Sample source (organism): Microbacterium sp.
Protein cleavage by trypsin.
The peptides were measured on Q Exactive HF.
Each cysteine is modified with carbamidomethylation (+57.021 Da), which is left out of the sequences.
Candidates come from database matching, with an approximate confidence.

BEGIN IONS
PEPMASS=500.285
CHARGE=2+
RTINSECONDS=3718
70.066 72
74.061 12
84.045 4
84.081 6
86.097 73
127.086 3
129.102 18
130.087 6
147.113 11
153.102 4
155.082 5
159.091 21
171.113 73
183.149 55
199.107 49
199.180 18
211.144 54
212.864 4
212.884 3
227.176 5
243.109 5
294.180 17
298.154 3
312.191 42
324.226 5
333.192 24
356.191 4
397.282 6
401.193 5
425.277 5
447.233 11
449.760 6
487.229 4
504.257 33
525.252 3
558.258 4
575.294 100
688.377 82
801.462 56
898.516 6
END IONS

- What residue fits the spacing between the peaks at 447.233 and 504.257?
  Gap 57.024: glycine (G), residue mass 57.021.

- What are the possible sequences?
  TPLIAGNWK, secure

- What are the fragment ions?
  {"y1": 147.113, "y2": 333.192, "y3": 447.233, "y4": 504.257, "y5": 575.294, "y6": 688.377, "y7": 801.462, "y8": 898.516, "y8++": 449.760, "b2": 199.107, "b3": 312.191, "b4": 425.277, "y1-H2O": 129.102, "y1-NH3": 130.087, "y4-NH3": 487.229, "b3-H2O": 294.180, "a1": 74.061, "a2": 171.113, "a4": 397.282, "internal-PL-CO": 183.149, "internal-LI-CO": 199.180, "internal-PL": 211.144, "internal-LI": 227.176, "internal-AGN": 243.109, "internal-PLI": 324.226, "internal-IAGN": 356.191, "Imm-P": 70.066, "Imm-K-NH3": 84.081, "Imm-L/I": 86.097, "Imm-W": 159.091}

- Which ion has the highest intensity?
  The ion y5 accounts for m/z 575.294: the last 5 residues (AGNWK), charge 1+.

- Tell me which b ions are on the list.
  b2, b3 and b4.

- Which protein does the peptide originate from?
  Triosephosphate isomerase (tpiA, A0A147EZX5, Microbacterium testaceum), residues 6 to 14; number of other genes with the same peptide: 1.